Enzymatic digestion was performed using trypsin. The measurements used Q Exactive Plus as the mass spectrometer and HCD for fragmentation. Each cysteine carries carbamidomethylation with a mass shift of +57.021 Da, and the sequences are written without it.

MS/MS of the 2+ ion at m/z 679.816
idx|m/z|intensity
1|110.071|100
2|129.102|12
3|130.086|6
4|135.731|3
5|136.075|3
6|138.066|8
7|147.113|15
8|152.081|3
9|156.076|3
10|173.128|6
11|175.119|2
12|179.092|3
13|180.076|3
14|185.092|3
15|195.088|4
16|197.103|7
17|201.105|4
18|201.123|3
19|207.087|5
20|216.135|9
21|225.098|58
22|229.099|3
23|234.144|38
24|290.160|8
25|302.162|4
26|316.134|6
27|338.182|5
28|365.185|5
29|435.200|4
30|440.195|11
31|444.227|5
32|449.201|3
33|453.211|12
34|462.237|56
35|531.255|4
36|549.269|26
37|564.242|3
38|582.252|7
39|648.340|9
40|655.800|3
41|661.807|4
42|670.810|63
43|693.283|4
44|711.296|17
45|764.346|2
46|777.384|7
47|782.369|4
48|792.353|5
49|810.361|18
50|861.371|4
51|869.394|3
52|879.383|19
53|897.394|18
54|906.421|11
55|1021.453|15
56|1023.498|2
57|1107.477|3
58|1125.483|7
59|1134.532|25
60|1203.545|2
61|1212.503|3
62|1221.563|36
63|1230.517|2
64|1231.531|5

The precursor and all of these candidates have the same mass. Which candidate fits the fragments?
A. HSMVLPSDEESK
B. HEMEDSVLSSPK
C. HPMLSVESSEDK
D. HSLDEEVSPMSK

D; HSLDEEVSPMSK. Count the b and y ions that match: 7 for A, 3 for B, 3 for C and 20 for D.

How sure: 0.99
Assignments: {"147.11": "y1", "234.14": "y2", "365.19": "y3", "462.24": "y4", "549.27": "y5", "648.34": "y6", "777.38": "y7", "906.42": "y8", "1021.45": "y9", "1134.53": "y10", "1221.56": "y11", "225.10": "b2", "338.18": "b3", "453.21": "b4", "582.25": "b5", "711.30": "b6", "810.36": "b7", "897.39": "b8", "449.20": "b8++", "1125.48": "b10", "129.10": "y1-H2O", "130.09": "y1-NH3", "216.14": "y2-H2O", "444.23": "y4-H2O", "531.26": "y5-H2O", "1203.55": "y11-H2O", "207.09": "b2-H2O", "435.20": "b4-H2O", "564.24": "b5-H2O", "693.28": "b6-H2O", "792.35": "b7-H2O", "879.38": "b8-H2O", "440.20": "b8-H2O++", "1107.48": "b10-H2O", "197.10": "a2", "782.37": "a7", "869.39": "a8", "670.81": "p-H2O++", "173.13": "SL-CO internal", "185.09": "SP internal", "201.11": "PM-CO internal", "201.12": "SL internal", "229.10": "PM internal", "316.13": "SPM internal", "110.07": "imm H"}